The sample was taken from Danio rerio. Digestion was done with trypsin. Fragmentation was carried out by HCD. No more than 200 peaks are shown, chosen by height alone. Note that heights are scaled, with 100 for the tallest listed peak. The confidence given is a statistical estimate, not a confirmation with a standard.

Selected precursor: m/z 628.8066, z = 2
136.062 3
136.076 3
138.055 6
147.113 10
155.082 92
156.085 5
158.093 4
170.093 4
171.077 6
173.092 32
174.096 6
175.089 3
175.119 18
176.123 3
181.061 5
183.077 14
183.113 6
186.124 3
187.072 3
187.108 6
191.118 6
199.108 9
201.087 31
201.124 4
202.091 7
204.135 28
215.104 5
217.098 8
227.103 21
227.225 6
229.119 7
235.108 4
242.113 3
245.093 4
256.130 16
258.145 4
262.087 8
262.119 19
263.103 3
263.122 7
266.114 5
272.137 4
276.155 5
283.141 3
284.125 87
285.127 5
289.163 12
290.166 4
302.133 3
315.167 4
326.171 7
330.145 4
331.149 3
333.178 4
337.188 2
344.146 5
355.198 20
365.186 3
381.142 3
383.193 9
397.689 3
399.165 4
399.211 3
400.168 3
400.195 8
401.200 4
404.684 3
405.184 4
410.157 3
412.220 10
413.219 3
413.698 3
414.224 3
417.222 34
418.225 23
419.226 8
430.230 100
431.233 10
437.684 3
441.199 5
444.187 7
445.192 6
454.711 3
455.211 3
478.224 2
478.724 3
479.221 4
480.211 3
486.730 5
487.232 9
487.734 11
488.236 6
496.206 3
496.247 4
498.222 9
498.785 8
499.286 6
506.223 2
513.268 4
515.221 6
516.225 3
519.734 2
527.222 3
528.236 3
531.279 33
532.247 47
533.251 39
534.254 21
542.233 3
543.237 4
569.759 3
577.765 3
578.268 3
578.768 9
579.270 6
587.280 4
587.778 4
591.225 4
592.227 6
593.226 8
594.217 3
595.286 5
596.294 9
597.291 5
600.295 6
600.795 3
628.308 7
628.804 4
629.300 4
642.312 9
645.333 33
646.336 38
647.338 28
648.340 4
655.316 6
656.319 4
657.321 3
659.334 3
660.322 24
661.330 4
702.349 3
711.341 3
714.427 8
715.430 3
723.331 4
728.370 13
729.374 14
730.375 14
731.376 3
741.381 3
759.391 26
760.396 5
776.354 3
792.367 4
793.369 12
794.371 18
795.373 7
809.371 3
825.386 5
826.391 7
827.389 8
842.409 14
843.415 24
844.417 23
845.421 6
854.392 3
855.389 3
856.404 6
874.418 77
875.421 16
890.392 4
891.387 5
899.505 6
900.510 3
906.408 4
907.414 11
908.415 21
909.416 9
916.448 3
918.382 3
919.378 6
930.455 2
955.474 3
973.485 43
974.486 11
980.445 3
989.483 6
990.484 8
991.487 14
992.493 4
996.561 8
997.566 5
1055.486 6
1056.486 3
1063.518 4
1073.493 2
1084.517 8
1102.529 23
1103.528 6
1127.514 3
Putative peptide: GPEVDVETPEGK
Conf.: 99%
Elemental formula: C53H85N13O22
Theoretical neutral mass: 1255.5932 Da
Mass error: +4.3 ppm
Share of listed intensity explained: 42%
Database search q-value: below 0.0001
Species: Danio rerio
Ion assignments:
m/z 147.113: y1
m/z 204.135: y2
m/z 333.178: y3
m/z 430.230: y4
m/z 531.279: y5
m/z 660.322: y6
m/z 759.391: y7
m/z 874.418: y8
m/z 973.485: y9
m/z 1102.529: y10
m/z 600.295: y11 2+
m/z 155.082: b2
m/z 284.125: b3
m/z 383.193: b4
m/z 498.222: b5
m/z 186.124: y2-H2O
m/z 187.108: y2-NH3
m/z 315.167: y3-H2O
m/z 412.220: y4-H2O
m/z 513.268: y5-H2O
m/z 642.312: y6-H2O
m/z 741.381: y7-H2O
m/z 856.404: y8-H2O
m/z 955.474: y9-H2O
m/z 1084.517: y10-H2O
m/z 266.114: b3-H2O
m/z 365.186: b4-H2O
m/z 480.211: b5-H2O
m/z 809.371: b8-H2O
m/z 256.130: a3
m/z 355.198: a4
m/z 628.804: prec 2+
m/z 187.072: int(EG)
m/z 199.108: int(TP)
m/z 201.124: int(EV-CO)
m/z 215.104: int(VD)
m/z 227.103: int(PE)
m/z 229.119: int(EV)
m/z 326.171: int(PEV)
m/z 344.146: int(EVD)
m/z 441.199: int(PEVD)
m/z 445.192: int(DVET)
m/z 156.085: b2 isotope
m/z 285.127: b3 isotope
m/z 413.219: y4-H2O isotope
m/z 431.233: y4 isotope
m/z 600.795: y11 2+ isotope
m/z 629.300: prec 2+ isotope
m/z 661.330: y6 isotope
m/z 760.396: y7 isotope
m/z 875.421: y8 isotope
m/z 974.486: y9 isotope
m/z 1103.528: y10 isotope
Likely interfering peptide: EAFNM[+15.9949]IDQNR [z=2] - y1 175.119, b2 201.087, y2 289.163, y3 417.222, y4 532.247, y5 645.333, y6 792.367, y7 906.408